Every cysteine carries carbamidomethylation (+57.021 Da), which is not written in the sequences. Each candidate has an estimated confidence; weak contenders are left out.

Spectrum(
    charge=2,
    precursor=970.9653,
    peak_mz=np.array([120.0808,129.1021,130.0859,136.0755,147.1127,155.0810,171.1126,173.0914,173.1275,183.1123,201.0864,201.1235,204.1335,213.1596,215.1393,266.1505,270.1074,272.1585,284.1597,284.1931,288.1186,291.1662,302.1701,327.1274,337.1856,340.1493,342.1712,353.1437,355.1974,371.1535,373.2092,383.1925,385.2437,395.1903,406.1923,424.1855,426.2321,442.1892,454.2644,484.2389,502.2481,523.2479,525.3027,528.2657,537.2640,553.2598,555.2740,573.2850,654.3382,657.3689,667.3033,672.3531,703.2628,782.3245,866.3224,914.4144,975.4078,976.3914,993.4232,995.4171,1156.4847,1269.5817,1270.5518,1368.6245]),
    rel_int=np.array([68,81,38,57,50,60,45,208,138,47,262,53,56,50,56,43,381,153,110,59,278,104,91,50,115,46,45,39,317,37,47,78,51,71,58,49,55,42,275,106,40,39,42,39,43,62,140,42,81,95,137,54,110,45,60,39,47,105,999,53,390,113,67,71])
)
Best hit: unidentified
Observed mass: 1939.916 Da

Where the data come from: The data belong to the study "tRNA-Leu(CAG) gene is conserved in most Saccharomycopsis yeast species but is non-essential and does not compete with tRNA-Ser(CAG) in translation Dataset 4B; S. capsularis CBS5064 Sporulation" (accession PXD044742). The sample derives from Saccharomycopsis capsularis. Sample details: strain: CBS 5064; material: cells; treatment: sporulation conditions; medium: YM agar; time: 24 days at 25 °C. Enzyme: trypsin. Measurements were performed with Q Exactive as the instrument. Where isotope peaks gave a fragment's charge, it was converted to its singly charged m/z.